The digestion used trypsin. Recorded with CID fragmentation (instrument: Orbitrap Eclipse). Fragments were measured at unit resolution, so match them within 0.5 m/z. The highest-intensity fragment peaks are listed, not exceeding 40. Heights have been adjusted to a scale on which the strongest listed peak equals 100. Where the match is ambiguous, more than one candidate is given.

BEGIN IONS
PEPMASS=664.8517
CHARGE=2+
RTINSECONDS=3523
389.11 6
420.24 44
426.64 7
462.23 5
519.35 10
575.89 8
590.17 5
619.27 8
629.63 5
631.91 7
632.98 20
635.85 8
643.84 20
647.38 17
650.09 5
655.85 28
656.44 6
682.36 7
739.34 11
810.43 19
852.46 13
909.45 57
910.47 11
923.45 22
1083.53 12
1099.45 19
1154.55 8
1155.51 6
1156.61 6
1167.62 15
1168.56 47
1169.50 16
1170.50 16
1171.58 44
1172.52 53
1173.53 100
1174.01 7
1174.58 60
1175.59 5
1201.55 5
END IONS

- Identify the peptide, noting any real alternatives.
  [+304.2071]-DVYGLAC[+57.0215]AR (prob. 0.99)

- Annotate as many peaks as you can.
  909.45 -> y8 | 420.24 -> b1 | 655.85 -> precursor-H2O++ | 923.45 -> b6 | 810.43 -> y7 | 647.38 -> y6 | 852.46 -> b5 | 1083.53 -> b7 | 739.34 -> b4 | 910.47 -> y8 M+1 | 519.35 -> b2 | 1154.55 -> b8 | 682.36 -> b3 | 389.11 -> y3-NH3 | 1155.51 -> b8 M+1 | 590.17 -> y5

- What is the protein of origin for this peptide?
  AAA+ ATPase domain-containing protein (KY5_5107c, A0A291QFB1), residues 917 to 925 (shared; other genes: 1).

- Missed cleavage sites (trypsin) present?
  No site was missed.

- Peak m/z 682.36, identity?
  m/z 682.36 is due to b3, that is, the first 3 residues (DVY), charge 1+.

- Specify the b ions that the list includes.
  b1, b2, b3, b4, b5, b6, b7 and b8.